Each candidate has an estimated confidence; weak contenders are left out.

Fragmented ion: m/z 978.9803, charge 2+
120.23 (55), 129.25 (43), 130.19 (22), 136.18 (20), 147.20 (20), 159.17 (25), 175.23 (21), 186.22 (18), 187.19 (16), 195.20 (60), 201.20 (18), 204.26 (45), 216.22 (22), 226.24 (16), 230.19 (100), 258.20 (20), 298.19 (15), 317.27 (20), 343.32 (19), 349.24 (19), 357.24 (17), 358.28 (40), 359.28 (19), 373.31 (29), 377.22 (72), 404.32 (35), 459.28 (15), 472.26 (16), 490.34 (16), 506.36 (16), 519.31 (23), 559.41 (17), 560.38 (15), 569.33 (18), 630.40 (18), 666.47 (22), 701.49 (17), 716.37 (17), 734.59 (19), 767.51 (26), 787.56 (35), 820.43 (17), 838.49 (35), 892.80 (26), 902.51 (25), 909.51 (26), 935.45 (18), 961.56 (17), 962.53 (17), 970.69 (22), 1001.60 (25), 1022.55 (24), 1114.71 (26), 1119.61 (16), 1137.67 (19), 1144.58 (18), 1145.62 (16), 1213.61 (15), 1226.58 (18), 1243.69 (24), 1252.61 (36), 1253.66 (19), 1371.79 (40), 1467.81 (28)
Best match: (cam)-DGFISKDDLAATFDSLGK
Estimated confidence: medium, 65%
Competing matches: D(cam)GFISKDDLAATFDSLGK [very low, 10%]
Same sequence; the site is what is uncertain.
Neutral mass: 1955.946 Da
Annotated peaks, taking the likeliest candidate:
230.19	b2+
377.22	b3+
120.23	Imm-F
204.26	y2+
129.25	y1-H2O+
1252.61	y12+
404.32	y4+
838.49	y8+
1467.81	y14+
909.51	y9+
767.51	y7+
1022.55	y10+
519.31	y5+
666.47	y6+
317.27	y3+
147.20	y1+
1253.66	y12+ iso1
349.24	a3+
1137.67	y11+
734.59	y14++
569.33	y11++
186.22	y2-H2O+
935.45	b8+
559.41	b5-H2O+
820.43	b7+
472.26	b4-H2O+
490.34	b4+
1119.61	b10+

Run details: Material from Exaiptasia diaphana was analysed. The sample: material: host tissue fraction (symbionts removed). Proteins were digested with trypsin. Spectra were acquired by HCD fragmentation; the instrument was Orbitrap Fusion Lumos. Low-resolution MS/MS; allow 0.5 m/z on fragment masses.